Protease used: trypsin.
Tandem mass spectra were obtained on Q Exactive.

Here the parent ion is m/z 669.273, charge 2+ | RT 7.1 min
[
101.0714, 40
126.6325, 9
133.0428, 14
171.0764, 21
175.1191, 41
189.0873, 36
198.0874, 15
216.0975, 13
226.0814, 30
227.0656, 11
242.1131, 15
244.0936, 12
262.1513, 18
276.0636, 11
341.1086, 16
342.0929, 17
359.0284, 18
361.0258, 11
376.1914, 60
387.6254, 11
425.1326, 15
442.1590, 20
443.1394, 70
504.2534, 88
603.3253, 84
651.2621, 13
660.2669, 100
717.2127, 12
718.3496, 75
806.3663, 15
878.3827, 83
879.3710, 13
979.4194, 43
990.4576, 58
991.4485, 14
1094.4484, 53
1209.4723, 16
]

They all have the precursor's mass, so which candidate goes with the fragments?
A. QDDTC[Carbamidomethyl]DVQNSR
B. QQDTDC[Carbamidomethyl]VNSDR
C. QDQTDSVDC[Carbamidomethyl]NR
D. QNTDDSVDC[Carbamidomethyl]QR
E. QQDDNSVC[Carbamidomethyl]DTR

Best fit: A

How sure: very strong, 99%
Marked peaks:
660.27: precursor-H2O++
504.25: y4
603.33: y5
878.38: y7
718.35: y6
443.14: b4-NH3
376.19: y3
1094.45: y9
979.42: y8
175.12: y1
101.07: a1
226.08: b2-H2O
442.16: b4-H2O
262.15: y2
342.09: b3-NH3
341.11: b3-H2O
1209.47: y10
133.04: C(cam) immonium
216.10: a2
244.09: b2
717.21: b6-H2O
276.06: C[Carbamidomethyl]D internal
227.07: b2-NH3